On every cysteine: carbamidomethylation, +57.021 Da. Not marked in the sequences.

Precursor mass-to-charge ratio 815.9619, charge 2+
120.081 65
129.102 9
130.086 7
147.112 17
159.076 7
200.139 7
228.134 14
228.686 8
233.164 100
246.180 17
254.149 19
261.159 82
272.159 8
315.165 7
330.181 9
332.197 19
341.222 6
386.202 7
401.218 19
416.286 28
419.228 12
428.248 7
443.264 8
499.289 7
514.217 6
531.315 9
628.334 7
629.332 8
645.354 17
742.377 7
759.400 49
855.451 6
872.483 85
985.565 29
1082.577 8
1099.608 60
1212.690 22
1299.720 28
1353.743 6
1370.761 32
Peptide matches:
* FLASLNILNNDGIVK - confident, 99%
Formula: C74H123N19O22; Calculated monoisotopic mass: 1629.9090 Da; Matched intensity: 94%; Backbone bonds with an ion: 12 of 14; Precursor neutral mass: 1629.909 Da
Assigned peaks: {"imm F": 120.081, "y1-H2O+": 129.102, "y1-NH3+": 130.086, "y1+": 147.112, "int AS": 159.076, "int LN-CO": 200.139, "int LN": 228.134, "a2+": 233.164, "y2+": 246.180, "int LAS-H2O": 254.149, "b2+": 261.159, "int LAS": 272.159, "int SLN": 315.165, "b3+": 332.197, "int ASLN": 386.202, "b4-H2O+": 401.218, "y4+": 416.286, "b4+": 419.228, "int SLNI": 428.248, "y5+": 531.315, "b6-NH3+": 629.332, "y6+": 645.354, "y7-NH3+": 742.377, "y7+": 759.400, "y8-NH3+": 855.451, "y8+": 872.483, "y9+": 985.565, "y10-NH3+": 1082.577, "y10+": 1099.608, "y11+": 1212.690, "y12+": 1299.720, "y13-NH3+": 1353.743, "y13+": 1370.761}

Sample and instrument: Digestion enzyme: trypsin. Acquisition: HCD on Q Exactive HF.